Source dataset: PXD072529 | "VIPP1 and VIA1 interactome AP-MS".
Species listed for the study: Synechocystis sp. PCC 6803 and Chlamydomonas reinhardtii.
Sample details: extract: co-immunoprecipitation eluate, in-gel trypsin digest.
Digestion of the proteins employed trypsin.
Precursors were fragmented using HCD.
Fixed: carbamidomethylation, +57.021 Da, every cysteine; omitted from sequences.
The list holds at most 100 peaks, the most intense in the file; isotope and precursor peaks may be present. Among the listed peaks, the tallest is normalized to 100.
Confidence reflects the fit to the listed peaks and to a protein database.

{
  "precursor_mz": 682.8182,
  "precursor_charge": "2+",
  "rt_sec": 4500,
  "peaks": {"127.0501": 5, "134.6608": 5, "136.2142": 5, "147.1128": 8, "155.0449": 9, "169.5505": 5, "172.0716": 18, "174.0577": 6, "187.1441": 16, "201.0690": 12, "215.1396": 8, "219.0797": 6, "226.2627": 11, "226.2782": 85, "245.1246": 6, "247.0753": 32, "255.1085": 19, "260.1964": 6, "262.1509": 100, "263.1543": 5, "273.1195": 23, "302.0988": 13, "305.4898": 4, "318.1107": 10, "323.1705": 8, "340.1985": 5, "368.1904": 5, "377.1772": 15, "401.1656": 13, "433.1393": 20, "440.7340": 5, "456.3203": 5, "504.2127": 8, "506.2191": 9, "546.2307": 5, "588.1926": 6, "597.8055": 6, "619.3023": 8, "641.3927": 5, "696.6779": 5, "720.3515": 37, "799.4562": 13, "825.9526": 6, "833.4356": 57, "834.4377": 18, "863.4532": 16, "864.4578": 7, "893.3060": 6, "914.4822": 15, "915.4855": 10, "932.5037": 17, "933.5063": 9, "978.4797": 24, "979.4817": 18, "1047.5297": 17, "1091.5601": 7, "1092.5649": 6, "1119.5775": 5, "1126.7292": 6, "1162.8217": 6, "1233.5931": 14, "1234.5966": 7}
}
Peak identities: 262.1509 [y(2) +SR], 377.1772 [y(3) +N(+0.98)], 506.2191 [y(4) +E], 619.3023 [y(5) +I], 720.3515 [y(6) +T], 833.4356 [y(7) +L], 932.5037 [y(8) +V], 1047.5297 [y(9) +D], 1233.5931 [y(11) +DA], 247.0753 [b(2) +MD], 318.1107 [b(3) +A], 433.1393 [b(4) +D], 245.1246 [y(2)-NH3], 219.0797 [a(2)], 187.1441 [int. LT-CO], 215.1396 [int. LT], 302.0988 [int. DAD], 401.1656 [int. DADV], 263.1543 [y(2) M+1], 834.4377 [y(7) M+1], 933.5063 [y(8) M+1], 1234.5966 [y(11) M+1]
Rank 1: MDADVLTIEN(+0.98)SR [0.99]
Mods: deamidation on N10; Theoretical neutral mass: 1363.6289 Da; Matched intensity: 50%; Cleavages seen: 10 of 11; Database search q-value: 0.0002; Measured neutral mass: 1363.622 Da; Residues whose order the peaks leave open: S11-R12